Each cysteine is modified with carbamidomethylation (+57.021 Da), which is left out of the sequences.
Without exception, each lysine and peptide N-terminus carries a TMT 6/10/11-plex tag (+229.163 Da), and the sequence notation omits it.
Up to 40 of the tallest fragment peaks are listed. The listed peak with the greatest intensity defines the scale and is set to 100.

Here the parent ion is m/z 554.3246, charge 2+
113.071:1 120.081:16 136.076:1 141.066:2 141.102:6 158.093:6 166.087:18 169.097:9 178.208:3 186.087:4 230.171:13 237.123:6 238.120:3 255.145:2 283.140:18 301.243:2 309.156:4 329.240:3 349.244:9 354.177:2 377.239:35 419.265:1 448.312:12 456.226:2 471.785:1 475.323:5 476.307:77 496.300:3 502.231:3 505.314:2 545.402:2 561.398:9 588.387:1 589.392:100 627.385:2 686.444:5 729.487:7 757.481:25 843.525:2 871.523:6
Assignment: FVLPANAF
Est. probability: 99%
Molecular formula: C52[13C]4H83N10[15N]O12
Share of listed intensity explained: 91%
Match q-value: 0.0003
Organism: Mus musculus
Precursor neutral mass: 1106.635 Da
Residues whose order the peaks leave open: none
Interpreted peaks: 120.081 (Imm-F), 141.102 (PA-CO internal), 158.093 (AN-CO internal), 166.087 (y1), 169.097 (PA internal), 186.087 (AN internal), 230.171 (intact tag), 237.123 (y2), 283.140 (PAN internal), 349.244 (a1), 354.177 (PANA internal), 377.239 (b1), 448.312 (a2), 476.307 (b2), 502.231 (y5-NH3), 561.398 (a3), 589.392 (b3), 686.444 (b4), 729.487 (a5), 757.481 (b5), 843.525 (a6), 871.523 (b6)

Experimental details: The material is from Mus musculus. Conditions of this sample: run type: fraction series; material: soleus muscle. The digest was prepared with trypsin. Which instrument and fragmentation? LTQ Orbitrap Elite and HCD.